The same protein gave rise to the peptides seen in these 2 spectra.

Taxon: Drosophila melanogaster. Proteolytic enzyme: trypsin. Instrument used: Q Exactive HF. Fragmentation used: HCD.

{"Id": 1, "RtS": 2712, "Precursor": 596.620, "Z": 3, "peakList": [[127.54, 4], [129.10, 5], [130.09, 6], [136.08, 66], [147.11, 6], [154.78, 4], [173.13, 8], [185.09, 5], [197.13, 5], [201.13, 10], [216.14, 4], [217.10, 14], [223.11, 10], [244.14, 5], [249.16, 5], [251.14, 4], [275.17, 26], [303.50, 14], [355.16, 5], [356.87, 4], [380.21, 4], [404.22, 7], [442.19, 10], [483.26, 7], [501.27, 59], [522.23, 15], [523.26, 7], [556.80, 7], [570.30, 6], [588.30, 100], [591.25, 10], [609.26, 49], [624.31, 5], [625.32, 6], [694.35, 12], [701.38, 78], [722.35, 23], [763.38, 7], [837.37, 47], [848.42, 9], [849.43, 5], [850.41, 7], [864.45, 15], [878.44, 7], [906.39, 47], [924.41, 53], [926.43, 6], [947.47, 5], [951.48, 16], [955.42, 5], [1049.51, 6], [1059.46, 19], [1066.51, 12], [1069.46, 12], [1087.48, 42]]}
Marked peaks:
* 588.30 = y6
* 701.38 = y7
* 136.08 = Y immonium
* 501.27 = y5
* 924.41 = b8
* 609.26 = b5
* 906.39 = b8-H2O
* 837.37 = b7
* 1087.48 = b9
* 275.17 = y3
* 722.35 = b6
* 951.48 = y9
* 522.23 = b4
* 864.45 = y8
* 694.35 = a6
* 1069.46 = b9-H2O
* 1066.51 = y10
* 591.25 = b5-H2O
* 201.13 = y2-NH3
* 483.26 = y5-H2O
* 404.22 = y4
* 570.30 = y6-H2O
* 147.11 = y1
* 130.09 = y1-NH3
* 129.10 = y1-H2O
* 355.16 = int. PEGA
* 185.09 = int. SP
* 244.14 = b2
* 251.14 = y5^2
* 216.14 = a2
Proposed peptides:
#1 SRYDSIDSYLSPEGAK: very high

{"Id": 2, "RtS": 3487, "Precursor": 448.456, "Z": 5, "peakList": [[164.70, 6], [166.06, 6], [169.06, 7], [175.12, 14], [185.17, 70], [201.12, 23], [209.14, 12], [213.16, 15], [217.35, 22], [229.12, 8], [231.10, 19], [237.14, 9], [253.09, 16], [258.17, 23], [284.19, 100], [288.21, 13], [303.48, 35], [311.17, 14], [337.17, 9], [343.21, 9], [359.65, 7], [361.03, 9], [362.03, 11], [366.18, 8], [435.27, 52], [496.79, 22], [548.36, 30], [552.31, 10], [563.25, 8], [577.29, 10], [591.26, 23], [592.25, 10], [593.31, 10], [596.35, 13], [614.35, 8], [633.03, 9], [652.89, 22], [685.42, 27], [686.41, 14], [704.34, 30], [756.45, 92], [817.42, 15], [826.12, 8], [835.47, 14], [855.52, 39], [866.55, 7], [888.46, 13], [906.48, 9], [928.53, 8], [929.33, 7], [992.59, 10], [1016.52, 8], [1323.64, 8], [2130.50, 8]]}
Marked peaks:
* 756.45 = y6
* 185.17 = a2
* 435.27 = y3
* 855.52 = y7
* 548.36 = y4
* 685.42 = y5
* 201.12 = int. VE-CO
* 496.79 = y8^2
* 652.89 = y11^2
* 253.09 = int. DH
* 213.16 = b2
* 175.12 = y1
* 835.47 = y14^2
* 596.35 = y10^2
* 288.21 = y2
* 209.14 = int. HV-CO
* 552.31 = y9-NH3^2
* 992.59 = y8
* 237.14 = int. HV
* 633.03 = y17^3
* 337.17 = int. AQH
* 343.21 = y5^2
* 229.12 = int. VE
* 366.18 = int. IDH
Proposed peptides:
#1 LVEGGIDHLLAQHVAHLFIR: very high

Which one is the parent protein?
Glutamate--cysteine ligase (Gclc, Q9W3K5).

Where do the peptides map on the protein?
SRYDSIDSYLSPEGAK (321-336), LVEGGIDHLLAQHVAHLFIR (352-371).

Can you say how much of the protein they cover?
Sequence coverage: 36/717 residues, 5%.